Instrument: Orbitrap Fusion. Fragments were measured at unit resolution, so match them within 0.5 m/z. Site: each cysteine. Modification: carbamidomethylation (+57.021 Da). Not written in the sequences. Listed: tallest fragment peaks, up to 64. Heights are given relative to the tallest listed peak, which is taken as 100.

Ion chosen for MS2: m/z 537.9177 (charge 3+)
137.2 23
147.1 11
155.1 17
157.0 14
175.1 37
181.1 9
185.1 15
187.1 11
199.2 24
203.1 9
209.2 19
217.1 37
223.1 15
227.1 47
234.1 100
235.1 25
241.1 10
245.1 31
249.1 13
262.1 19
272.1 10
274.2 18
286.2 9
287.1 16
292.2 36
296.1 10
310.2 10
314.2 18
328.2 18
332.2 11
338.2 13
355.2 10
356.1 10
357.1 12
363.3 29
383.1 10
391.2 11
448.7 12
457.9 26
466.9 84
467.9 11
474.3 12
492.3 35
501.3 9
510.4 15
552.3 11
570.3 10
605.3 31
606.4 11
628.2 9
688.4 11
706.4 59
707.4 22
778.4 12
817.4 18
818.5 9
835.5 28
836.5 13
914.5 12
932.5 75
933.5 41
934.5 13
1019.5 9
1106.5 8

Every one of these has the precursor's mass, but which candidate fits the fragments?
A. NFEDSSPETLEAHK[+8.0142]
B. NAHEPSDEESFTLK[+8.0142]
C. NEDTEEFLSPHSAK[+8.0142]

A fits best. Count of matched b and y ions: 14 for A, 3 for B and 3 for C.

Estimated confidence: near certain
Ions assigned: {"y1-H2O": 137.2, "y1": 155.1, "a2": 234.1, "b2-NH3": 245.1, "b2": 262.1, "y2-H2O": 274.2, "y2": 292.2, "y3": 363.3, "b3": 391.2, "y8++": 466.9, "y4-H2O": 474.3, "y4": 492.3, "y9++": 510.4, "y5": 605.3, "y5 iso1": 606.4, "y6-H2O": 688.4, "y6": 706.4, "y6 iso1": 707.4, "y7": 835.5, "y7 iso1": 836.5, "y8": 932.5, "y8 iso1": 933.5, "y9": 1019.5, "y10": 1106.5}